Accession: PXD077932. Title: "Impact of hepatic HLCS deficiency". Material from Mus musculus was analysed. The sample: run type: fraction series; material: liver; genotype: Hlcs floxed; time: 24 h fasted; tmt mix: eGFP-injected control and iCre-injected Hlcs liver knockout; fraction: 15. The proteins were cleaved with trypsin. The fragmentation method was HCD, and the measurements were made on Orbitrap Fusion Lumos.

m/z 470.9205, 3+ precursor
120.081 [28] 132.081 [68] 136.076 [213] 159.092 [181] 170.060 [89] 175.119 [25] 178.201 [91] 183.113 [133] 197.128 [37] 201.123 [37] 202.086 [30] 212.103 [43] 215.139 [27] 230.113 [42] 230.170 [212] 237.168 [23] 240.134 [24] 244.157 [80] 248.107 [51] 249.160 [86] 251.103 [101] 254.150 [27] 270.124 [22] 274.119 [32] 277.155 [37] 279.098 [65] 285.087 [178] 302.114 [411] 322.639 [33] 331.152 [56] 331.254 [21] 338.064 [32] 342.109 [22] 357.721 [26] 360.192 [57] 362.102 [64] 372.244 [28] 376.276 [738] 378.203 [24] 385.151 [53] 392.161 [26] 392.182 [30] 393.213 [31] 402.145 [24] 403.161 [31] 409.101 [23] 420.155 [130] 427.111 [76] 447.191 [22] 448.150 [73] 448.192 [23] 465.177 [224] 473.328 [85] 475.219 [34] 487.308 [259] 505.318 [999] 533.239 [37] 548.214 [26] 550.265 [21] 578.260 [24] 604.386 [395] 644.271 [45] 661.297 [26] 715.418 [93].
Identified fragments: 136.076 -> immonium Y; 159.092 -> immonium W; 197.128 -> internal LT-H2O; 212.103 -> internal TQ-H2O; 215.139 -> internal LT; 230.113 -> internal TQ; 230.170 -> cleaved tag; 244.157 -> y2-H2O++; 249.160 -> internal YL-CO; 251.103 -> internal DY-CO; 274.119 -> a2; 277.155 -> internal YL; 279.098 -> internal DY; 302.114 -> b2; 357.721 -> y4-H2O++; 360.192 -> internal YLT-H2O; 376.276 -> y1; 378.203 -> internal YLT; 392.182 -> internal DYL; 465.177 -> b3; 487.308 -> y2-H2O; 505.318 -> y2; 550.265 -> a4; 578.260 -> b4; 604.386 -> y3; 661.297 -> b5-H2O; 715.418 -> y4-NH3
Best hit: WDYLTQVEK(+229.16) [0.99]
Modified residues: a TMT 6/10/11-plex tag on K9 | Molecular formula: C63[13C]4H100N13[15N]O19 | Calculated mass: 1409.7394 Da | Matched intensity: 71% | Cleavages seen: 6 of 8 | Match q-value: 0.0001 | From protein: Calcyclin-binding protein (Cacybp, Q9CXW3) | Residues: 164-172 | Taxon: Mus musculus | Order taken from the database: W1-D2, T5-Q6